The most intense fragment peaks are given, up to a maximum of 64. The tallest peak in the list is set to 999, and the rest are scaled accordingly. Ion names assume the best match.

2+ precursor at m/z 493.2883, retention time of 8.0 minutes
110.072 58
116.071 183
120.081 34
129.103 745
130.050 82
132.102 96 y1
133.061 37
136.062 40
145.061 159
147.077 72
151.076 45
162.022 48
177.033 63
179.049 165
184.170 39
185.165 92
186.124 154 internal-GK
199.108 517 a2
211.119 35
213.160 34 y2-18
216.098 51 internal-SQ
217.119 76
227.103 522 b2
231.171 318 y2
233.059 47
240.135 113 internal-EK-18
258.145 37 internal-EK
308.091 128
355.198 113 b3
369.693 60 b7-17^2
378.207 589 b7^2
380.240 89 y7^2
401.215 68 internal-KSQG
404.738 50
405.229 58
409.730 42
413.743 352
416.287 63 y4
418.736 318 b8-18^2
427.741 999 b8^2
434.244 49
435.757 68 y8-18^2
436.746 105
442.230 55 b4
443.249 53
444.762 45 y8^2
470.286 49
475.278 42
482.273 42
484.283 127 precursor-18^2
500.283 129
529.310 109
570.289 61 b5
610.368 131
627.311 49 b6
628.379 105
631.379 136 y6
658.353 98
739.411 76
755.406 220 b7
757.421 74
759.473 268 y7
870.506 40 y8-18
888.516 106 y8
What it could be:
1. PEKSQGKVL (prob. 99%)
Calculated monoisotopic mass: 984.5604 Da; Explained intensity: 59%; Observed mass: 984.562 Da

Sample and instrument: This one is from Mus musculus. A protease was not used on the sample before the peptides were measured. Fragmentation mode: HCD.